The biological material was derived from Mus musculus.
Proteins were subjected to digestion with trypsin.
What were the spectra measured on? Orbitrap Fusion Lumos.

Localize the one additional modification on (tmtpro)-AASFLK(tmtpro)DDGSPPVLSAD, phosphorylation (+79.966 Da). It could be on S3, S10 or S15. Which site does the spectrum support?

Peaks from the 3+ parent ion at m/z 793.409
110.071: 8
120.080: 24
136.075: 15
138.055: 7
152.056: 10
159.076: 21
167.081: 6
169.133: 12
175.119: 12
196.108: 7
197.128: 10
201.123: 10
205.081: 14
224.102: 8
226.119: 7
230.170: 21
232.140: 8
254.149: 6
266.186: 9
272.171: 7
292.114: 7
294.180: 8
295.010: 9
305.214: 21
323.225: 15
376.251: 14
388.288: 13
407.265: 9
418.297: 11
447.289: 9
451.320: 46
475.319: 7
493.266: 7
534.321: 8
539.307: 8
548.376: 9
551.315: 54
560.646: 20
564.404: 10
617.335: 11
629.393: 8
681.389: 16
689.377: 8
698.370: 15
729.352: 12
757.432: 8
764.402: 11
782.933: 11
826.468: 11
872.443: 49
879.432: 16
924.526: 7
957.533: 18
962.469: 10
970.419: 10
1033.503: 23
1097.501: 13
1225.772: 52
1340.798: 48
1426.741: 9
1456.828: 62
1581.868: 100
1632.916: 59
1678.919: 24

The residue carrying it is S10: (tmtpro)-AASFLK(tmtpro)DDGS(ph)PPVLSAD. Take y3 at 292.114 and y7 at 698.370: this evidence fits S10 and not S15. On the basis of b3 at 534.321, b4 at 681.389 and b8 at 1456.828, the site that fits is S10, not S3.

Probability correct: 99%
Fragment ions: b8 (1456.828) | Imm-F (120.080) | cleaved tag (305.214) | b4 (681.389) | y7 (698.370) | b1 (376.251) | y2 (205.081) | b2 (447.289) | b3 (534.321) | b9^2+ (757.432) | y3 (292.114)